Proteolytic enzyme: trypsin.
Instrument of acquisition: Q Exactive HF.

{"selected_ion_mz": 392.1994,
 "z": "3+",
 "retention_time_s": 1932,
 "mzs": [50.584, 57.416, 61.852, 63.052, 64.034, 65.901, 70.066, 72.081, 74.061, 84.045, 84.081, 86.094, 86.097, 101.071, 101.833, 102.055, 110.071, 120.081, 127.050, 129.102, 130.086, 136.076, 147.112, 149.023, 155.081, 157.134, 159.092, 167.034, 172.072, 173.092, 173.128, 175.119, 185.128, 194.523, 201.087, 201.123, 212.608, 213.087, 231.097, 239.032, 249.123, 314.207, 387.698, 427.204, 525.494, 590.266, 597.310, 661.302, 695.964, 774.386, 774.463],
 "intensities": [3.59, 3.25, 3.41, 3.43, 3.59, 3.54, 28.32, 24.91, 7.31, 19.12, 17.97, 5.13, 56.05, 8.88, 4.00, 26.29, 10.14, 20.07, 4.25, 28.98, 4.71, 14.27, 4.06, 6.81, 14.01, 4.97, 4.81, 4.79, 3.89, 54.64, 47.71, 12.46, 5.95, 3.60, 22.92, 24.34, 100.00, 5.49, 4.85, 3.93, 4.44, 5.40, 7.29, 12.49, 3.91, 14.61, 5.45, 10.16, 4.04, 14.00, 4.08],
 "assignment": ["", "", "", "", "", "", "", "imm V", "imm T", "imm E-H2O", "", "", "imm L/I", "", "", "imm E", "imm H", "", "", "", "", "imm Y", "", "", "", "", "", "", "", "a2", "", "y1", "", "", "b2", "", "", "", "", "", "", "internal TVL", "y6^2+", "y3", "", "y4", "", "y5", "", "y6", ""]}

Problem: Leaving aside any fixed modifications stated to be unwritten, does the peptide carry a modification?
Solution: No modification to report.

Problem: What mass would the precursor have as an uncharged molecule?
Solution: Neutral mass = 3 × (m/z − 1.00728) = 1173.576 Da.

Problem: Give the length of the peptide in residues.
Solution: Residues: 10.

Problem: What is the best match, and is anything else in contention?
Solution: AETVLAYHDR - 0.99

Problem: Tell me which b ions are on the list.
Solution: b2.